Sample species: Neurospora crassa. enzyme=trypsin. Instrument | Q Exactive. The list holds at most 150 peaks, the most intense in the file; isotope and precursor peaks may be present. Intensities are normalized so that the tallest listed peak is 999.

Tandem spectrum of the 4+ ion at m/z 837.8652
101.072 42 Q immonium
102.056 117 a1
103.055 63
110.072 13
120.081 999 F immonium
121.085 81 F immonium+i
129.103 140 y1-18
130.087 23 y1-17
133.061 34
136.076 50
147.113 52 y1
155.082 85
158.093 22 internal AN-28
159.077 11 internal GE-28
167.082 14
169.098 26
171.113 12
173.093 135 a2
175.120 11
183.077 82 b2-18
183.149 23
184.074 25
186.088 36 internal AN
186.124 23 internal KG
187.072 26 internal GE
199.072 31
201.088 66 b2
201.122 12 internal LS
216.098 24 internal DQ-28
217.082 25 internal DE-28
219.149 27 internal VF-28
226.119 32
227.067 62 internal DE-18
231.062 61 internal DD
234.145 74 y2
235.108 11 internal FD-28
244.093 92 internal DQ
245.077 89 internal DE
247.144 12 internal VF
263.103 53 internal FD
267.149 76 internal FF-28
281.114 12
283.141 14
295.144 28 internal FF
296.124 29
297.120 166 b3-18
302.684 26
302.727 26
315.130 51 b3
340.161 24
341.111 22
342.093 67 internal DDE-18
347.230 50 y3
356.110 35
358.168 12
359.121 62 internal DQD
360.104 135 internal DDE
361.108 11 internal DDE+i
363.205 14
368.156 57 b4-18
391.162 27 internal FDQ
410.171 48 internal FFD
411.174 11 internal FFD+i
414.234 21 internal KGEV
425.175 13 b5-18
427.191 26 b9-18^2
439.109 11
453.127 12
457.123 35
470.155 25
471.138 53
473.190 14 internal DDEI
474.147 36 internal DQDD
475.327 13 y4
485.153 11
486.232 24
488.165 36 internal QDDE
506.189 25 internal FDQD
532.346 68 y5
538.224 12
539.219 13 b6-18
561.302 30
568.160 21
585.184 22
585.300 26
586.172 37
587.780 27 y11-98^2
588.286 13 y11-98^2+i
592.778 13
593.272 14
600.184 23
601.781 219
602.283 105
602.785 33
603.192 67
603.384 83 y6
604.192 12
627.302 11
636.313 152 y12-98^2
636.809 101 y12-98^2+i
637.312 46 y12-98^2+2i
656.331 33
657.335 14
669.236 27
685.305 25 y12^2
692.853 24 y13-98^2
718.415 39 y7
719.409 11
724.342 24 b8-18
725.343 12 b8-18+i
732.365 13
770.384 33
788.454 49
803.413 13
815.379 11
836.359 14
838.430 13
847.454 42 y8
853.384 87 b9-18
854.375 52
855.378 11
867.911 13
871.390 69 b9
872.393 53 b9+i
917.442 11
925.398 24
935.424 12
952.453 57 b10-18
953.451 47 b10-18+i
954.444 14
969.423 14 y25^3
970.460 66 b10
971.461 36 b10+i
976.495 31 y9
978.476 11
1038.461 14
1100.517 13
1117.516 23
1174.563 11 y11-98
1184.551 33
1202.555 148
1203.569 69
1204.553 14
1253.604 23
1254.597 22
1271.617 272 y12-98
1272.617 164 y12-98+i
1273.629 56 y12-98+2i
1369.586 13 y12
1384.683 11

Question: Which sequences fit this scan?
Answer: EANAGNKGEVFFDQDDEIPS(ph)EEEDAGKLSK
Confidence in the match: 99%
Runners-up: none

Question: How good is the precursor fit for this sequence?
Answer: Since the calculated m/z is 837.8661, the error works out to -1.1 ppm.

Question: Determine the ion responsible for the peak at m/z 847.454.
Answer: You are looking at y8 at m/z 847.454, which corresponds to the last 8 residues (EDAGKLSK), charge 1+.